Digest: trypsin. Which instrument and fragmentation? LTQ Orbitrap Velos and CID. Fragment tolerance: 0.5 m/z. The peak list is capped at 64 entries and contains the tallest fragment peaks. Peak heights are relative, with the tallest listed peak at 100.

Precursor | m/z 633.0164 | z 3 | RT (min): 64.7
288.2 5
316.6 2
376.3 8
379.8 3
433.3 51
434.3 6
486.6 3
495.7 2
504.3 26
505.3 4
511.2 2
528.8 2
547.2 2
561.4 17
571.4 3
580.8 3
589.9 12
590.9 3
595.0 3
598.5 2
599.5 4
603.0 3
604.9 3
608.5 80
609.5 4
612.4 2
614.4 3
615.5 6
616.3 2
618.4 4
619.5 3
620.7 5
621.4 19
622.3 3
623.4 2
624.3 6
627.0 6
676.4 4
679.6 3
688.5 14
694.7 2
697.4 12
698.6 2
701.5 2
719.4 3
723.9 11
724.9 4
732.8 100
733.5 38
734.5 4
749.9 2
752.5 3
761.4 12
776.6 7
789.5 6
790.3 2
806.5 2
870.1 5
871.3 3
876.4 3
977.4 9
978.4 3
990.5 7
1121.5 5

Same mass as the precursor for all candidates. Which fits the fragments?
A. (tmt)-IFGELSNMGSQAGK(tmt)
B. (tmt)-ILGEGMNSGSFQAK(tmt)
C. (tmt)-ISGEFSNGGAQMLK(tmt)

Candidate A.

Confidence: very strong
Fragment ions: 376.3 y1 | 433.3 y2 | 434.3 y2 iso1 | 504.3 y3 | 505.3 y3 iso1 | 511.2 y8++ | 561.4 b8++ | 589.9 b9++ | 614.4 y4-H2O | 676.4 b4 | 688.5 b11-H2O++ | 697.4 b11++ | 719.4 y5 | 723.9 b12-H2O++ | 732.8 b12++ | 761.4 b13++ or a5 | 776.6 y6 | 789.5 b5 | 790.3 b5 iso1 | 876.4 b6 | 990.5 b7